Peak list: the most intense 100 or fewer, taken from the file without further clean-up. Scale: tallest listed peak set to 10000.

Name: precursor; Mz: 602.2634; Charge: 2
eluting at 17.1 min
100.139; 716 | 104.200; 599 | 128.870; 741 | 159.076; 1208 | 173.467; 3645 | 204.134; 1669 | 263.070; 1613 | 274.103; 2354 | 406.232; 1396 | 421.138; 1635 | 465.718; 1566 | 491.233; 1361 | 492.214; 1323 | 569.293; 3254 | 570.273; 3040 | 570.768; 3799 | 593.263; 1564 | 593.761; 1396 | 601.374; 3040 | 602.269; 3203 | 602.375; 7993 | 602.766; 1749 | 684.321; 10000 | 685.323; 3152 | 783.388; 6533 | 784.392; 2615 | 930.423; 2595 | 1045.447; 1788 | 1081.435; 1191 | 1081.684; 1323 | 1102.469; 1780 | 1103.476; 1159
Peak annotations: 204.13 [y2 +GK], 406.23 [y4 +TT], 569.29 [y5 +Y], 684.32 [y6 +D], 783.39 [y7 +V], 930.42 [y8 +M[Oxidation]], 465.72 [y8(2+)], 1045.45 [y9 +D], 1102.47 [y10 +G], 159.08 [b2 +TG], 274.10 [b3 +D], 421.14 [b4 +M[Oxidation]], 593.26 [parent-H2O(2+)], 263.07 [int DM[Oxidation]], 593.76 [parent-H2O(2+) 13C], 685.32 [y6 13C], 784.39 [y7 13C], 1103.48 [y10 13C]
Matches:
1. TGDM[Oxidation]VDYTTGK (99%)
Mods: oxidation on M4; Chemical formula: C49H78N12O21S; Intensity explained: 58%; Cleavages seen: 8 of 10; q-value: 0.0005; From protein: Glucose-6-phosphate isomerase (pgi1, B6JWR1); Location: 372-382; Taxon: Schizosaccharomyces japonicus; Order not shown by the fragments: G10-K11

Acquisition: The sample under study is from Schizosaccharomyces japonicus. The sample: material: vegetative cells; genotype: parental strain (untagged); treatment: no bait (parental control); extract: streptavidin enrichment of biotinylated proteins. The digest was prepared with trypsin. Which instrument and fragmentation? Orbitrap Fusion and HCD.